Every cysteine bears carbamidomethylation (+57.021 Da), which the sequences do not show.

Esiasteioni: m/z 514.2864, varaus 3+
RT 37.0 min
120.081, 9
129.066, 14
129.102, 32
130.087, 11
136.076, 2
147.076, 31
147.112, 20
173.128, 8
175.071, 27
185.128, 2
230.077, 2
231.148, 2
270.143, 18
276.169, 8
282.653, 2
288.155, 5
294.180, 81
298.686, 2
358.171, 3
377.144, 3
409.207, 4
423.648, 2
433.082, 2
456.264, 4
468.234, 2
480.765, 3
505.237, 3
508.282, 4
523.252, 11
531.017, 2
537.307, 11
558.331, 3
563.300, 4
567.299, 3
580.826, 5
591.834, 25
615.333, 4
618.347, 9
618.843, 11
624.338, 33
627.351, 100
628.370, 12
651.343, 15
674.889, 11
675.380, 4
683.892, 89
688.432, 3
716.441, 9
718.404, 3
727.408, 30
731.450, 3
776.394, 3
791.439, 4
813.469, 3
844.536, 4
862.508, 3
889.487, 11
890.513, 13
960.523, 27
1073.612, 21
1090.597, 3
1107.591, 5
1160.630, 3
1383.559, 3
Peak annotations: 147.112: y1+ +K, 294.180: y2+ +F, 409.207: y3+ +D, 523.252: y4+ +N, 651.343: y5+ +K, 591.834: y9++, 627.351: y10++ +A, 683.892: y11++ +L, 456.264: y11+++, 727.408: y12++ +S, 175.071: b2+ +SS, 288.155: b3+ +L, 628.370: b6+ +ALR, 791.439: b7+ +Y, 890.513: b8+ +V, 624.338: b11++ +KND, 129.102: y1-H2O+, 130.087: y1-NH3+, 276.169: y2-H2O+, 505.237: y4-H2O+, 618.347: y10-H2O++, 618.843: y10-NH3++, 674.889: y11-H2O++, 675.380: y11-NH3++, 718.404: y12-H2O++, 270.143: b3-H2O+, 615.333: b11-H2O++, 147.076: a2+, 862.508: a8+, 508.282: prec-H2O+++, 185.128: int. LA, 230.077: int. ND, 358.171: int. KND, 377.144: int. NDF, 120.081: F immonium, 136.076: Y immonium
Peptide: SSLALRYVKNDFK 0.99
Modified residues: none; Molecular formula: C70H113N19O20; Calculated monoisotopic mass: 1539.8409 Da; Error: -2.3 ppm; Matched intensity: 80%; Cleavages seen: 11 of 12; Protein: Ras-related protein Rab-17 (RAB17, Q9H0T7); Protein's organism: Homo sapiens; Residues the ladder does not order: L5-R6

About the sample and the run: Derived from Homo sapiens. Proteins were subjected to digestion with trypsin. The spectra were recorded with HCD fragmentation.